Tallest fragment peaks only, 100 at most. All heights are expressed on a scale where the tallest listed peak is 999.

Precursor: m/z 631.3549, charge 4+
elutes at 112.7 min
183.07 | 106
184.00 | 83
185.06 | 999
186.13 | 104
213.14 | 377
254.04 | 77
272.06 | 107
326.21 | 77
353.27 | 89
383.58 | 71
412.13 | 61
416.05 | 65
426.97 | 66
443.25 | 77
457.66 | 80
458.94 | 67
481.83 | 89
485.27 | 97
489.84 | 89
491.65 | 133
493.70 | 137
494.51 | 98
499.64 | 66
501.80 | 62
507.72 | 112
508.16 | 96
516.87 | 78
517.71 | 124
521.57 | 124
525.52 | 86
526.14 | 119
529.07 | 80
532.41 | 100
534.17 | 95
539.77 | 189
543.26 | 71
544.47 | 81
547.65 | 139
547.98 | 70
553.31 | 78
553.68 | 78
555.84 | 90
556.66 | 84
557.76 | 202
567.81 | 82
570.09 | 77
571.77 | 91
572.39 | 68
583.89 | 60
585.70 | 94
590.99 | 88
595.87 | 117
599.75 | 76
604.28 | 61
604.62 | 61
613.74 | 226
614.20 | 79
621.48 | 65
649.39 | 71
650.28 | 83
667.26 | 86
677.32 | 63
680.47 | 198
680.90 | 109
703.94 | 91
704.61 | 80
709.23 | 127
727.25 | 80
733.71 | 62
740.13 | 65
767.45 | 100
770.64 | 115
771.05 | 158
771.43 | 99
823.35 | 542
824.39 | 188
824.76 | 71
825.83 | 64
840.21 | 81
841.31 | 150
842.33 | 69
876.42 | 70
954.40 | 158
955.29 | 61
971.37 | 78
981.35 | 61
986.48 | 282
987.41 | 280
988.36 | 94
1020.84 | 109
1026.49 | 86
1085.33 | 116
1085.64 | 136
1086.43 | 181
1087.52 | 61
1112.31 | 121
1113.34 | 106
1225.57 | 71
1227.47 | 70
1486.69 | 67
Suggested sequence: VIISAPGGKDVDATIVYGVNHGVLK
Certainty: very high, 99%
Other possibilities: none
Monoisotopic mass: 2521.3904 Da; Cleavages seen: 12 of 24; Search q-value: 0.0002; Order taken from the database: V1-I2, S4-A5, G7-D10, V11-D12, A13-T14, Y17-V19, G22-K25
Peak labels: a2 at 185.06 | y8 or b9 at 823.35 | b2 at 213.14 | y9 at 986.48 | y20+++ at 680.47 | y9++ at 493.70 | y10 at 1085.64 | y6 at 667.26 | y12++ or y6-NH3 at 650.28 | y13+++ at 457.66 | y15+++ at 529.07 | y19++ at 971.37 | y5 at 553.31 | b3 at 326.21 | y11++ at 599.75 | y10++ at 543.26 | y6-H2O at 649.39 | y4 at 416.05

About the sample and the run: The sample was sourced from Cupriavidus necator H16. Recorded for this sample: strain: H16 (ATCC 17699); material: cell pellet; medium: defined minimal medium DSM 55 modified. The peptides come from proteins digested with trypsin. The data come from Orbitrap Fusion Lumos. Fragment tolerance: 0.5 m/z.